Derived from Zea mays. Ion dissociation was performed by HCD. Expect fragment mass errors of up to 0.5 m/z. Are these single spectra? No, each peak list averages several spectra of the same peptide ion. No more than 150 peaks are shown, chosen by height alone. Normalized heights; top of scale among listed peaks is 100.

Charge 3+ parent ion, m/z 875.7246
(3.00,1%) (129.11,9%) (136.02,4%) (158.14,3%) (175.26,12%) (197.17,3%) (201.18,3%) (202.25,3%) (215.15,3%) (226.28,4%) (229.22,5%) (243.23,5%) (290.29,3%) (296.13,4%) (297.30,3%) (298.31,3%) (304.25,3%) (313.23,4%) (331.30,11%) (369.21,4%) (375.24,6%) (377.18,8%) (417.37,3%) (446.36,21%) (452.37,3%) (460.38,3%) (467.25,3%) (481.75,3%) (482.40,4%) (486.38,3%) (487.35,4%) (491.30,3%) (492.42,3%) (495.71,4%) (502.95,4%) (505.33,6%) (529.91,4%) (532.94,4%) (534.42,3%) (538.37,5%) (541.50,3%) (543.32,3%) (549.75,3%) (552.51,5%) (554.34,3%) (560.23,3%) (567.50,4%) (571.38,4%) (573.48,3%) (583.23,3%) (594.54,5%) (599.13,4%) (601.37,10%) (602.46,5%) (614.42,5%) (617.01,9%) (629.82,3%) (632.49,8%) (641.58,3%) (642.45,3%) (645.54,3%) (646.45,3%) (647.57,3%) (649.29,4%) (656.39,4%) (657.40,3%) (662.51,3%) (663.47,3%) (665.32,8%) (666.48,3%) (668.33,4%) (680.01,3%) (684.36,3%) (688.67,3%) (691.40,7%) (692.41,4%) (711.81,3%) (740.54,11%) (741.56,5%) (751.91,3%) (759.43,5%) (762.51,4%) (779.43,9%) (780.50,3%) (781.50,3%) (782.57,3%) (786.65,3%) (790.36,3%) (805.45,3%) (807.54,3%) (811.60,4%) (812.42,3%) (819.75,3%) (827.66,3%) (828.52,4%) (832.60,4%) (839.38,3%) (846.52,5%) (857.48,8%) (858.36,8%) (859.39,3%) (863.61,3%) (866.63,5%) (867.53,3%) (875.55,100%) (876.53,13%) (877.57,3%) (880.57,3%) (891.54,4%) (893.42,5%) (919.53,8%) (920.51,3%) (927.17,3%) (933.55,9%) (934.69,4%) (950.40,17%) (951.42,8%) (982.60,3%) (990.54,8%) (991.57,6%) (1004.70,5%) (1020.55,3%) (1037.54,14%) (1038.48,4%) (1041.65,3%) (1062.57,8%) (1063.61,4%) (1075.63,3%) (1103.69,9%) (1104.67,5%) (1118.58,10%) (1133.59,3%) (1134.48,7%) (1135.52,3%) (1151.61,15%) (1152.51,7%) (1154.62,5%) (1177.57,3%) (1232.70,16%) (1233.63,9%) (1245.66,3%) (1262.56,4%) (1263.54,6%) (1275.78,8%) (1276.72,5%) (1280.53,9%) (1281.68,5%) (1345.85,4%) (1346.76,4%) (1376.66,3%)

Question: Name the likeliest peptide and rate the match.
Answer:
  VEAPHQQEALEIENSGNNC(cam)QSDR, 0.99

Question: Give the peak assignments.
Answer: y1 at 175.26, y2 at 290.29, y3 at 377.18, y4 at 505.33, y5 at 665.32, y6 at 779.43, y7 at 893.42, y8 at 950.40, y9 at 1037.54, y10 at 1151.61, y11 at 1280.53, y17²⁺ at 982.60, b2 at 229.22, b5 at 534.42, b6 at 662.51, b8 at 919.53, b8²⁺ at 460.38, b9 at 990.54, b10 at 1103.69, b10²⁺ at 552.51, b11 at 1232.70, b11²⁺ at 617.01, b12 at 1345.85, y4-H2O at 487.35, y10-H2O at 1133.59, a2 at 201.18, a8 at 891.54, b16-H2O²⁺ or b16-NH3²⁺ at 858.36, y5 isotope at 666.48, y6 isotope at 780.50, b8 isotope at 920.51, y8 isotope at 951.42, b9 isotope at 991.57, y9 isotope at 1038.48, b10 isotope at 1104.67, y10 isotope at 1152.51, b11 isotope at 1233.63, y11 isotope at 1281.68, b12 isotope at 1346.76